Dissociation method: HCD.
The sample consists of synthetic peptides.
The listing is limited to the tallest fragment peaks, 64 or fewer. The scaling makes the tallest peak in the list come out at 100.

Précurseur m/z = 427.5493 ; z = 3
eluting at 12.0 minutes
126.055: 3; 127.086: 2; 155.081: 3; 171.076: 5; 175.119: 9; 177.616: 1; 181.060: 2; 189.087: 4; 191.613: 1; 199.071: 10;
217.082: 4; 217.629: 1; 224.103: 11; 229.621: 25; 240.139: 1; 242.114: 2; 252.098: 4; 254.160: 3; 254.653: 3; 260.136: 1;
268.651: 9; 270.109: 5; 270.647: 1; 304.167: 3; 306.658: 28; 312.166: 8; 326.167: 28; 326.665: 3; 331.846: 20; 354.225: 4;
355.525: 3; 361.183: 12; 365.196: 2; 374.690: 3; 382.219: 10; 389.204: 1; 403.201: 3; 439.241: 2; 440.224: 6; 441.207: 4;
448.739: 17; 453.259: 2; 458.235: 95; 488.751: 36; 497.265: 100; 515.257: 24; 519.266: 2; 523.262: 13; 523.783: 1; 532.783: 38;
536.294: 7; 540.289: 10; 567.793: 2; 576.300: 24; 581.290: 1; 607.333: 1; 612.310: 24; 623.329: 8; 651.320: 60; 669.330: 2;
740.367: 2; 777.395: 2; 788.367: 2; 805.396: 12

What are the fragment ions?
mz,ion
175.119,y1 +R
361.183,y3 +GE
458.235,y4 +P
229.621,y4++
515.257,y5 +G
612.310,y6 +P
306.658,y6++
740.367,y7 +Q
448.739,y8++ +R
497.265,y9++ +P
331.846,y9+++
532.783,y10++ +A
355.525,y10+++
576.300,y11++ +S
217.082,b2 +ES
669.330,b6
440.224,y4-H2O
441.207,y4-NH3
488.751,y9-NH3++
523.783,y10-H2O++
199.071,b2-H2O
270.109,b3-H2O
523.262,b5-H2O
651.320,b6-H2O
326.167,b6-H2O++
374.690,b7-H2O++
805.396,b8-H2O
403.201,b8-H2O++
189.087,a2
127.086,int(PG-CO)
155.081,int(PG)
254.160,int(PR)
382.219,int(PRQ)
439.241,int(RQPG)
453.259,int(APRQ)
536.294,int(PRQPG)

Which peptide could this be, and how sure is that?
ESAPRQPGPGER
P(correct): 99%